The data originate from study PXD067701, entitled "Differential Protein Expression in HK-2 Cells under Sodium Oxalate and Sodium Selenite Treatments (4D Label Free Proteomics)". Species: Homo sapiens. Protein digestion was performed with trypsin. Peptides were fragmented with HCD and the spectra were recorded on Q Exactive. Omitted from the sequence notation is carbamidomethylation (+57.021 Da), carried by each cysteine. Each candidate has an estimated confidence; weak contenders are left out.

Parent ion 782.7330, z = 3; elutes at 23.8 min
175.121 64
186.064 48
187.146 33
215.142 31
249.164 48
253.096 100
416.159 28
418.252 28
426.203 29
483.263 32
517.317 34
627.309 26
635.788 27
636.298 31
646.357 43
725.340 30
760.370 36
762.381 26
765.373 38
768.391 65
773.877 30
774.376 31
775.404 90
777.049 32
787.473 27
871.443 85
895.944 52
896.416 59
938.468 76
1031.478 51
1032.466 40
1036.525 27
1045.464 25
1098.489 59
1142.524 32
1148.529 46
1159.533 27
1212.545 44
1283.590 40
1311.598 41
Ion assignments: 175.121 = y1+, 187.146 = a2+, 215.142 = b2+, 418.252 = y3+, 517.317 = y4+, 646.357 = y5+, 775.404 = y6+, 777.049 = p-NH3+++, 938.468 = y7+, 1098.489 = y8+, 1212.545 = y9+, 1283.590 = y10+
Leading candidate: LTGIK[Carbamyl]HELQANCYEEVKDR
How sure: 85%
Competing matches: something unlisted (15%)
PTMs: carbamylation on K5
Molecular formula: C99H160N30O34S
Calculated monoisotopic mass: 2345.1434 Da
Precursor mass error: +14.4 ppm
Share of listed intensity explained: 34%
Backbone bonds with an ion: 10 of 18
From protein: Cofilin-1 (CFL1, P23528)
Protein positions: 128-146
Measured neutral mass: 2345.177 Da
Order not shown by the fragments: L1-T2, G3-Q9, K17-D18